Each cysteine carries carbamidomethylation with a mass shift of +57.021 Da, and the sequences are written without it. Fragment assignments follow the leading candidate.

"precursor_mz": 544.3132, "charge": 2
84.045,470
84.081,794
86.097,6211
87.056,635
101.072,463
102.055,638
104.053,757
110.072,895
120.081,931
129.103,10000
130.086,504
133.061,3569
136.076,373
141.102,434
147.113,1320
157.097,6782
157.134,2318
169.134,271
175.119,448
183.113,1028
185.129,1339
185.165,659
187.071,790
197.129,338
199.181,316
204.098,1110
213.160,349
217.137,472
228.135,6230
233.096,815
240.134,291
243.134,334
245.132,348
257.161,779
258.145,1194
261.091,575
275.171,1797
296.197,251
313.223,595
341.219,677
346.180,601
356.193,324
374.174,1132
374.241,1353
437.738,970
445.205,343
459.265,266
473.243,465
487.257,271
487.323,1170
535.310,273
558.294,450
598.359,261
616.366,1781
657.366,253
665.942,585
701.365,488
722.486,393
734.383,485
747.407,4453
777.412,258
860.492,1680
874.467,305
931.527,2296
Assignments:
147.113  y1
275.171  y2
374.241  y3
487.323  y4
616.366  y5
747.407  y6
860.492  y7
931.527  y8
157.097  b2
228.135  b3
341.219  b4
130.086  y1-NH3
257.161  y2-H2O
258.145  y2-NH3
598.359  y5-H2O
129.103  a2
313.223  a4
535.310  prec-H2O++
157.134  int. AL-CO
185.129  int. AL
185.165  int. LV-CO
213.160  int. LV
217.137  int. LM-CO
233.096  int. ME-CO
243.134  int. EL
245.132  int. LM
261.091  int. ME
374.174  int. LME
445.205  int. ALME
473.243  int. MELV
487.257  int. LMEL
84.045  immonium E-H2O
84.081  immonium K-NH3
86.097  immonium L/I
101.072  immonium Q
102.055  immonium E
104.053  immonium M
Matches:
1. GVALMELVQK - 99%
Chemical formula: C48H86N12O14S; Precursor mass error: +1.0 ppm; Observed mass: 1086.612 Da

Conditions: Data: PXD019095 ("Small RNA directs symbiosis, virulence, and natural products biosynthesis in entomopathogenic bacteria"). Species: Photorhabdus laumondii. For digestion, trypsin was used. MS used: Q Exactive.